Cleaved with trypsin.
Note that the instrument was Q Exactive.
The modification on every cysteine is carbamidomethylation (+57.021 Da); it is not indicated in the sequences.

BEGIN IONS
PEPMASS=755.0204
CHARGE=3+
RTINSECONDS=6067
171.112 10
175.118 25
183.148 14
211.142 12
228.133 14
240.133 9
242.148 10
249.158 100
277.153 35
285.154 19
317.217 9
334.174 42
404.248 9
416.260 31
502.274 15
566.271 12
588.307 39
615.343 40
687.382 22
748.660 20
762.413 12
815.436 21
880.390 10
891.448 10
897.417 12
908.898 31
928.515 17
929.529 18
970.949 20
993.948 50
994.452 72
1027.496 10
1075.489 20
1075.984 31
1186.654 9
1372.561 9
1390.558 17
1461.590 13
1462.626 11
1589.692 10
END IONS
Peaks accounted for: 249.158 a2, 994.452 y19++ isotope, 993.948 y19++, 334.174 b3, 615.343 y6, 277.153 b2, 1075.984 y20++ isotope, 908.898 y17++, 1075.489 y20++, 285.154 internal GLGG, 1390.558 y12, 228.133 internal GLG, 1461.590 y13, 762.413 y7, 891.448 y8, 242.148 internal IQ, 880.390 y16++, 171.112 internal GL, 404.248 y4, 317.217 y3, 1372.561 y12-H2O
Possible sequences: {"IYGLGGIQAGEMCEFPNSGIK with a sodium ion in place of a proton (+21.982 Da) (unlocalised)": 0.90}
Observed mass: 2262.039 Da